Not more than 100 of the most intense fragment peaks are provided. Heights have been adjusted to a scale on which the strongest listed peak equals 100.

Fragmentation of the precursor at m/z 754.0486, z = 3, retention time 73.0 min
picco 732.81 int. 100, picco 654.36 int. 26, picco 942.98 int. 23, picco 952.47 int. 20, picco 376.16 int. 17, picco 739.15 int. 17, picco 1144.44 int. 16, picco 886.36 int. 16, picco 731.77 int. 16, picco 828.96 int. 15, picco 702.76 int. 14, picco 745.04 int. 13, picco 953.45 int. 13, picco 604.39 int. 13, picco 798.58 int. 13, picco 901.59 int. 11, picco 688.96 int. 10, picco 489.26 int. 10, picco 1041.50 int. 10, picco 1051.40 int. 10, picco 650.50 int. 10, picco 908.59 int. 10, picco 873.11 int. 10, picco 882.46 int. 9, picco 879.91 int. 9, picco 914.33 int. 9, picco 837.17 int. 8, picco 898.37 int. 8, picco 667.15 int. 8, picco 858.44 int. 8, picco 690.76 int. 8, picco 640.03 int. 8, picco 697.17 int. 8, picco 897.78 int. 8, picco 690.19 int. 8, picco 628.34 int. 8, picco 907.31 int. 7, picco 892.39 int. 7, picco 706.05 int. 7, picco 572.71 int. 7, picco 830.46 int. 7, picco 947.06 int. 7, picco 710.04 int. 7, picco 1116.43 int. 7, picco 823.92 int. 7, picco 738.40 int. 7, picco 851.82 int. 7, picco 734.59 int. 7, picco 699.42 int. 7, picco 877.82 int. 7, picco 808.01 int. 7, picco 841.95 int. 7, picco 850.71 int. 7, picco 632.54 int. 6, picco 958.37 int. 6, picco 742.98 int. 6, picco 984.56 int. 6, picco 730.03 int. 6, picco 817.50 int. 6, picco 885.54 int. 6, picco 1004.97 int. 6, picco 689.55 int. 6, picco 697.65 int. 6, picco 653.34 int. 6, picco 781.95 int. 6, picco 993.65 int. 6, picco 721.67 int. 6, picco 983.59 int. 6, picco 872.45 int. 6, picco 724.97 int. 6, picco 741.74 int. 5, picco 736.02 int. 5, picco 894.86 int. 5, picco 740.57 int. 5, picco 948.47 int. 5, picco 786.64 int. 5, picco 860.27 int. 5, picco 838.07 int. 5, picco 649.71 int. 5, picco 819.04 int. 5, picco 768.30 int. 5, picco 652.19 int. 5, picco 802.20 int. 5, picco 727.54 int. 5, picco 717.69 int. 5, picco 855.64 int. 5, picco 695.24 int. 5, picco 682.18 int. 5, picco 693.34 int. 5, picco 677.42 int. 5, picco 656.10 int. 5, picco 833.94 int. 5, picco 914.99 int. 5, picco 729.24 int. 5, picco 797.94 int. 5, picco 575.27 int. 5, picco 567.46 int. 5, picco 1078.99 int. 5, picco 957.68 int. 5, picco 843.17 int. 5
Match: (+229.16)-WNDQQGWYADYDLK(+229.16), high
Calculated mass: 2259.1002 Da
Mass error: +10.5 ppm
Neutral mass: 2259.124 Da
Residues whose order the peaks leave open: W1-G6, D10-Y11
Peaks accounted for:
mz,ion
654.36,b8 2+
942.98,b13 2+
376.16,y1
1144.44,b7
886.36,b12 2+
828.96,b11 2+
953.45,y6
604.39,y3
489.26,y2
882.46,y5
1116.43,y7
958.37,b6

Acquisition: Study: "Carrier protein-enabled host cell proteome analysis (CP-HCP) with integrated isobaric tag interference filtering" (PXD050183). Taxonomy: Escherichia coli. Experimental condition: strain: DH5-alpha; material: cell lysate digest; medium: LB broth. Digestion of the proteins employed trypsin. The peptide ions were fragmented by CID; the mass spectrometer was Orbitrap Fusion. Fragment tolerance: 0.5 m/z.